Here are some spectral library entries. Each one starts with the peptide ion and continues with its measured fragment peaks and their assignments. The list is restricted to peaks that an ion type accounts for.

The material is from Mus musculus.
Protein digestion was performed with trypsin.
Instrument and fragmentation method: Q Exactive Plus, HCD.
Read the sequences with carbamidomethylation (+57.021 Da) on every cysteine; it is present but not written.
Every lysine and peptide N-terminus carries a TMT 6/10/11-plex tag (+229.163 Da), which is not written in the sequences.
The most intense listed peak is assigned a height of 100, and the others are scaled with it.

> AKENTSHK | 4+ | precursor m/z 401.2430
110.071=72%[immonium H] 197.103=3%[int(SH-CO)] 225.098=4%[int(SH)] 230.169=100%[intact tag]
257.170=41%[y2++] 291.681=6%[y3-H2O++] 300.686=4%[y3++] 301.206=6%[b1]
329.735=23%[b2++] 376.274=82%[y1] 394.256=44%[b3++] 396.742=5%[p-H2O++++]
396.991=4%[p-NH3++++] 451.277=44%[b4++] 487.305=6%[int(KE)] 492.796=12%[b5-H2O++]
501.801=24%[b5++] 513.334=32%[y2] 536.312=16%[b6-H2O++] 545.319=13%[b6++]
582.353=4%[y3-H2O] 600.364=6%[y3]
Confidence in the match: almost certain

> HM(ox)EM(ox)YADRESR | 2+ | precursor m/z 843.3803
110.071=7%[immonium H] 112.087=11%[immonium R-NH3] 175.119=25%[y1] 230.170=86%[intact tag]
245.124=7%[y2-NH3] 262.150=64%[y2] 339.233=84%[a1] 367.228=50%[b1]
373.183=7%[y3-H2O] 391.192=38%[y3] 450.265=18%[b2-CH4SO] 529.282=9%[y4-H2O]
530.266=17%[y4-NH3] 547.293=42%[y4] 579.308=20%[b3-CH4SO] 643.304=6%[b3]
811.381=100%[p-CH4SO++] 834.869=8%[p-NH3++] 1075.467=14%[b7-CH4SO]
Confidence in the match: almost certain

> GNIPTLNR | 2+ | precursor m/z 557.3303
112.087=11%[immonium R-NH3] 158.092=21%[y1-NH3] 171.112=8%[int(PT-CO)] 175.118=86%[y1]
181.096=15%[int(PT-H2O)] 199.107=14%[int(PT)] 230.169=46%[intact tag] 259.196=4%[a1]
272.134=26%[y2-NH3] 287.191=15%[b1] 289.161=7%[y2] 373.239=15%[a2]
385.217=7%[y3-NH3] 401.233=75%[b2] 426.234=4%[int(NIPT)] 486.321=60%[a3]
514.317=100%[b3] 548.325=12%[p-H2O++] 548.821=29%[p-NH3++] 582.334=3%[y5-H2O]
583.317=20%[y5-NH3] 600.344=37%[y5] 611.369=4%[b4] 684.420=9%[a5]
694.409=15%[b5-H2O] 712.417=42%[b5] 825.498=9%[b6] 827.471=7%[y7]
939.535=8%[b7]
Confidence in the match: almost certain

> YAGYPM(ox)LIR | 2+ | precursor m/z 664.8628
112.087=2%[immonium R-NH3] 136.075=9%[immonium Y] 158.092=5%[y1-NH3] 175.118=31%[y1]
230.169=57%[intact tag] 271.175=6%[y2-NH3] 288.202=2%[y2] 365.237=12%[a1]
384.259=2%[y3-NH3] 393.232=12%[b1] 401.285=3%[y3] 436.275=2%[a2]
464.269=5%[b2] 521.290=12%[b3] 581.375=5%[y5-CH4SO] 632.864=100%[p-CH4SO++]
656.358=17%[a4] 684.353=24%[b4] 801.461=5%[y7-CH4SO] 864.441=9%[b6-CH4SO]
872.496=8%[y8-CH4SO] 928.438=2%[b6] 977.525=3%[b7-CH4SO]
Confidence in the match: almost certain

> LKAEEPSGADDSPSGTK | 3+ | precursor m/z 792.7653
157.097=11%[int(PS-CO)] 185.092=9%[int(PS)] 230.170=100%[intact tag] 231.061=5%[int(DD)]
315.258=5%[a1] 343.253=12%[b1] 350.712=5%[y5-H2O++] 350.759=13%[b2++]
359.717=24%[y5++] 376.275=28%[y1] 386.277=5%[b3++] 450.798=41%[b4++]
477.323=13%[y2] 515.320=58%[b5++] 534.344=33%[y3] 563.846=16%[b6++]
603.364=5%[y4-H2O] 607.361=15%[b7++] 621.375=38%[y4] 635.872=19%[b8++]
671.391=10%[b9++] 700.510=8%[b2] 718.428=72%[y5] 728.902=17%[b10++]
771.545=6%[b3] 777.409=5%[b11-H2O++] 786.418=46%[b11++] 786.762=10%[p-H2O+++]
805.459=39%[y6] 821.427=6%[b12-NH3++] 829.934=15%[b12++] 872.592=6%[a4]
900.591=11%[b4] 920.483=16%[y7] 1001.633=7%[a5] 1029.631=19%[b5]
1035.506=10%[y8] 1347.654=11%[y12] 1571.818=5%[b11]
Confidence in the match: almost certain